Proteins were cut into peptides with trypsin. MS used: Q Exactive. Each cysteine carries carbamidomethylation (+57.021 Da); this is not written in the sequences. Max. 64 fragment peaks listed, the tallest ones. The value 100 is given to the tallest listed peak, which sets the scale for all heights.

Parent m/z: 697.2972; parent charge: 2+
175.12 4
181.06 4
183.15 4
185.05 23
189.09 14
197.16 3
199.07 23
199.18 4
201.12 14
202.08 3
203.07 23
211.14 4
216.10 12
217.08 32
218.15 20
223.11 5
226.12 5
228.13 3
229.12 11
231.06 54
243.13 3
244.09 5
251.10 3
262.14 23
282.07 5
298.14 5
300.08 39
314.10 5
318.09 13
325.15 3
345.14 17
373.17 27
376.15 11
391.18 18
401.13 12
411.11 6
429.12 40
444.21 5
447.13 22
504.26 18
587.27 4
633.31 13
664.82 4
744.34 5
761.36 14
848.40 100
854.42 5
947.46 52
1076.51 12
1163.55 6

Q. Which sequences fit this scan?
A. DDSEVSQEIEDK - strong

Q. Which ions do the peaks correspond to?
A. int(SE-CO) at 189.09; int(SE-H2O) at 199.07; int(EV-CO) at 201.12; a2 at 203.07; int(SQ) at 216.10; int(SE) at 217.08; int(EV) at 229.12; b2 at 231.06; int(EI) at 243.13; y2 at 262.14; b3-H2O at 300.08; b3 at 318.09; int(SQE) at 345.14; y3-H2O at 373.17; y3 at 391.18; b4-H2O at 429.12; int(EVSQ) at 444.21; b4 at 447.13; y4 at 504.26; y5 at 633.31; y6-NH3 at 744.34; y6 at 761.36; y7 at 848.40; y8 at 947.46; y9 at 1076.51; y10 at 1163.55

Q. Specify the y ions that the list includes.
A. y2, y3, y4, y5, y6, y7, y8, y9 and y10.